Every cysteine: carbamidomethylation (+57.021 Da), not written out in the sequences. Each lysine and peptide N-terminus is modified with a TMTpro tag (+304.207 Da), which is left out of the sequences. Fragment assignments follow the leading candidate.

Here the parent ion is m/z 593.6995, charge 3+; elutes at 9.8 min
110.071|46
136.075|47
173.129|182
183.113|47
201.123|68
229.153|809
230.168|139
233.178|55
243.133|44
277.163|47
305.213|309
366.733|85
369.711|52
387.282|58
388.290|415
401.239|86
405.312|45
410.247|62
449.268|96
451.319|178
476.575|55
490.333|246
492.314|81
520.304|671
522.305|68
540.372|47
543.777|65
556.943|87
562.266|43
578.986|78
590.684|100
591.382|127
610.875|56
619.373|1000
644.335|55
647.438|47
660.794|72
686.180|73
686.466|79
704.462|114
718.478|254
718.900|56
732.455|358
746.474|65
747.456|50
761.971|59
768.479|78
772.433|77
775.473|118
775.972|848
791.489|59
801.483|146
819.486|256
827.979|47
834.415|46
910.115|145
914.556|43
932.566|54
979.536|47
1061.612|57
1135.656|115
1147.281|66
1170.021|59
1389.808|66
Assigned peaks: 229.153 is y2 +PL, 718.478 is y4 +GK, 449.268 is b2 +GS, 520.304 is b3 +A, 619.373 is b4 +V, 732.455 is b5 +I, 819.486 is b6 +S, 932.566 is b7 +L, 1061.612 is b8 +E, 775.972 is b10^2+ +GK, 801.483 is b6-H2O, 914.556 is b7-H2O, 492.314 is a3, 704.462 is a5, 791.489 is a6, 173.129 is internal IS-CO, 183.113 is internal IS-H2O, 201.123 is internal IS, 243.133 is internal LE, 490.333 is internal GK, 305.213 is intact tag
Leading candidate: GSAVISLEGKPL (0.99)
PTMs: only the fixed ones | Calculated mass: 1778.0799 Da | Error: -1.8 ppm | Bond coverage: 8 of 11 | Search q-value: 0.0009 | Protein: Cofilin-1 (CFL1, P23528) | Protein positions: 155-166 | Protein's organism: Homo sapiens | Peptide ends: one end was not made by the enzyme

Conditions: In terms of species, the sample is from Homo sapiens. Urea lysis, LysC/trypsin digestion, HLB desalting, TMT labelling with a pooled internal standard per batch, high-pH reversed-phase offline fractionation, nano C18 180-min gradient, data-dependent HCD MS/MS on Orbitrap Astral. Experimental condition: run type: fraction series; material: spinal cord tissue; extract: high-pH reversed-phase peptide fraction; fraction: 05. The protease used was trypsin. Run on Orbitrap Astral, fragmented with HCD.